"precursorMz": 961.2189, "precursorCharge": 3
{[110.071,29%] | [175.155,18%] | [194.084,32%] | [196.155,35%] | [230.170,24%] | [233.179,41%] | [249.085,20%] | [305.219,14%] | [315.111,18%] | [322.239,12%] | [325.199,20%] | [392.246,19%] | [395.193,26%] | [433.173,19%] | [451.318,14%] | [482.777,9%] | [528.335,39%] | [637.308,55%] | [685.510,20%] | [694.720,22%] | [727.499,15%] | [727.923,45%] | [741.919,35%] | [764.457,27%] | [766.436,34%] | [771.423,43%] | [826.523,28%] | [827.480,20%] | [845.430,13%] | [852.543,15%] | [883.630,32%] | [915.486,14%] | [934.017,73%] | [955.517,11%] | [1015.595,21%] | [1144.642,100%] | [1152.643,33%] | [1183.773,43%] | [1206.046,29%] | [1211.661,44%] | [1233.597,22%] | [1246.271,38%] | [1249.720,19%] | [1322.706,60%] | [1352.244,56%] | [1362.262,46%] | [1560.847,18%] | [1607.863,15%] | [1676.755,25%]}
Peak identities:
ion	m/z
a1	392.246
y1	451.318
y4^2+	528.335
b8^2+	741.919
b2	852.543
y2	883.630
y12^2+	934.017
b3	1015.595
b4	1144.642
Call: (tmtpro)-DK(tmtpro)YEPAAVSEQGDK(tmtpro)K(tmtpro) 0.98
Modifications: a TMTpro tag on the N-terminus, a TMTpro tag on K2, a TMTpro tag on K14 and a TMTpro tag on K15
Chemical formula: C103[13C]28H213N23[15N]8O39
Precursor error: +0.3 ppm
Explained intensity: 24%
Protein match: Sodium/potassium-transporting ATPase subunit alpha-1 (ATP1A1, P05023)
Precursor neutral mass: 2880.635 Da

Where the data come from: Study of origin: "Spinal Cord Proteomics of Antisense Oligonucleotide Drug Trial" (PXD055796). Material from Homo sapiens was analysed. Conditions of this sample: run type: fraction series; material: spinal cord tissue; extract: high-pH reversed-phase peptide fraction; fraction: 86. Proteins were subjected to digestion with trypsin. Mass spectrometer: Orbitrap Astral. Fragmentation method: HCD.